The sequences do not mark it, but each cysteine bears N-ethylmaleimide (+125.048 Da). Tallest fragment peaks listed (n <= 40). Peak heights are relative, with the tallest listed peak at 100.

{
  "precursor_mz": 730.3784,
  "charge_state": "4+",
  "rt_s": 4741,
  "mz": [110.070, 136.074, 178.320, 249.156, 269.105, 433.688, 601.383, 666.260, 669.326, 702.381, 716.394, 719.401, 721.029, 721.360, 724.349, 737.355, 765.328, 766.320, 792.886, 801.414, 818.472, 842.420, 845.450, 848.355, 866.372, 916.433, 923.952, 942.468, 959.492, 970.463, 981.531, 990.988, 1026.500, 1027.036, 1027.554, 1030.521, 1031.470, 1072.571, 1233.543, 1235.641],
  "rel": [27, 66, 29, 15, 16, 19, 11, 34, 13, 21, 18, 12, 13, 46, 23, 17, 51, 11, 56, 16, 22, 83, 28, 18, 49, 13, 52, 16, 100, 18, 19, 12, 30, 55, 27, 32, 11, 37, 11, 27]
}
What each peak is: y5 (601.383) | y7 (845.450) | y8 (959.492) | y9 (1072.571) | y10 (1235.641) | y18 2+ (1027.036) | b2 (269.105) | b7 (666.260) | b8 (765.328) | b9 (866.372) | b9 2+ (433.688) | b16 2+ (792.886) | b17 2+ (842.420) | b18 2+ (923.952) | y8-NH3 (942.468) | b9-H2O (848.355) | imm. H (110.070) | imm. Y (136.074)
Assignment: MHGGGPEVTPGKPLPEVYLNEDLDILK
P(correct): 90%
Chemical formula: C131H208N32O41S
Calculated monoisotopic mass: 2917.4895 Da
Explained intensity: 63%
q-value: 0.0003
Order taken from the database: M1-H2, G3-E7, P10-E16, E21-D22, L23-K27

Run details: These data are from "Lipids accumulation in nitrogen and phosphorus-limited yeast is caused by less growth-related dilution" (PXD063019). Species listed for the study: Yarrowia lipolytica and Rhodotorula toruloides. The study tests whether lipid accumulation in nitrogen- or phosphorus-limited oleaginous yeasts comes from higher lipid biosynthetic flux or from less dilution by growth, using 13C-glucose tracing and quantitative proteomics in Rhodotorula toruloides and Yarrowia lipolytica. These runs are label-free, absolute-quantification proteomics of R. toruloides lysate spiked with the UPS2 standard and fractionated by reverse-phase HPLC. Recorded for this sample: strain: IFO0880; material: cells; method: label-free data-dependent acquisition, Orbitrap Fusion Lumos. Digestion enzyme: trypsin. Fragmentation mode: HCD.